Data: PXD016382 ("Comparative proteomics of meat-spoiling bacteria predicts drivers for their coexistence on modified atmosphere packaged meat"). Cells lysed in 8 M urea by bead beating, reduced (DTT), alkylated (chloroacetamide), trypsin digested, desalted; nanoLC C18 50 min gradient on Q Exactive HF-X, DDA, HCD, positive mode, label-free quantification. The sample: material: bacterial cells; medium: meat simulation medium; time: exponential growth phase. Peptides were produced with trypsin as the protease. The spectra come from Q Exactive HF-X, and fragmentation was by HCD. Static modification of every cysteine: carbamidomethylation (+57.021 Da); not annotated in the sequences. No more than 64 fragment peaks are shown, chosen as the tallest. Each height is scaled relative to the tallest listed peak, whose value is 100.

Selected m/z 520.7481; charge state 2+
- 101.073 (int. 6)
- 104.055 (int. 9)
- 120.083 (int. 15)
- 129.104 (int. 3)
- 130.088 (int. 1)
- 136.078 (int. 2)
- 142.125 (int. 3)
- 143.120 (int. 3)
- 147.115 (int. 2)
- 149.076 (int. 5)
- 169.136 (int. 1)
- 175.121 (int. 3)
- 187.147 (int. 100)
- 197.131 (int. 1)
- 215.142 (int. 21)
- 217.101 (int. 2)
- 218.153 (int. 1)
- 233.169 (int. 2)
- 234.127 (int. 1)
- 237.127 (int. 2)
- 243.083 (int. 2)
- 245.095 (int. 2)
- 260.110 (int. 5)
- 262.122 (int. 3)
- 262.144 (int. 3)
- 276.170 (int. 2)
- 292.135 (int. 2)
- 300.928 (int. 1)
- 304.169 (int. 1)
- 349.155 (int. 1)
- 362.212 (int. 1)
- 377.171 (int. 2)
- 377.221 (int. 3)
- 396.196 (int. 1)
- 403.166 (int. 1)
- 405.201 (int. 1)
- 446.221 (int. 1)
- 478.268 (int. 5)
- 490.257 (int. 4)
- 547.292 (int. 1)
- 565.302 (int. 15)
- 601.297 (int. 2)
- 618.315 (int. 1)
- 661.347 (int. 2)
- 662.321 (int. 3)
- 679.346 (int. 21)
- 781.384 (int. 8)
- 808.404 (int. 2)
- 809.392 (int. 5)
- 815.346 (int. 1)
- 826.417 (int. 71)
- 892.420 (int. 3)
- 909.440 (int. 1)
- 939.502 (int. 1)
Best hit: MQYQLDDK (probable, 90%)
Modified residues: none | Elemental formula: C44H69N11O16S | Mass error: +16.5 ppm | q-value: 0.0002 | Protein: DNA phosphorothioation-dependent restriction protein DptG (dptG, A0A1D2LJZ5) | Residues: 1-8 | Species: Brochothrix thermosphacta | Observed mass: 1039.482 Da | Stretches of unproven order: none
Peak annotations: 104.055 (imm. M), 781.384 (y6), 101.073 (imm. Q), 260.110 (b2), 490.257 (y4), 262.144 (y2), 892.420 (y7-NH3), 129.104 (y1-H2O), 147.115 (y1), 377.171 (y3), 136.078 (imm. Y), 601.297 (y5-NH3), 243.083 (b2-NH3), 909.440 (y7), 446.221 (y7-H2O²⁺), 618.315 (y5), 130.088 (y1-NH3)